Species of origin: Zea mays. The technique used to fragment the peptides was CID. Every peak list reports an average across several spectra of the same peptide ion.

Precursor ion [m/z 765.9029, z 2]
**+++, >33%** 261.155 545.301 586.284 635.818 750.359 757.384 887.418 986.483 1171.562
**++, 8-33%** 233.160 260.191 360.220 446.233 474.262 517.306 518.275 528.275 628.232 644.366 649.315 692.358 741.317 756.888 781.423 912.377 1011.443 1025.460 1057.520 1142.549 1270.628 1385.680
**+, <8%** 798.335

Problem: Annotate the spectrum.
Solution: 233.160: a2, 260.191: y2, 261.155: b2, 360.220: b3, 474.262: b4, 517.306: a5, 518.275: y4, 528.275: b5-17, 545.301: b5, 586.284: y10^2, 635.818: y11^2, 644.366: b6, 649.315: y5, 692.358: y12^2, 750.359: y6, 756.888: parent-18^2, 757.384: parent-17^2, 781.423: b7, 887.418: y7, 986.483: y8, 1057.520: y9, 1142.549: b10, 1171.562: y10, 1270.628: y11

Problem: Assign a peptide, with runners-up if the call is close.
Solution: FLVNAVHTMEELK
P(correct): 99%
Could also be: none in contention

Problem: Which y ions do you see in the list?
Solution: y2, y4, y5, y6, y7, y8, y9, y10, y11 and y12.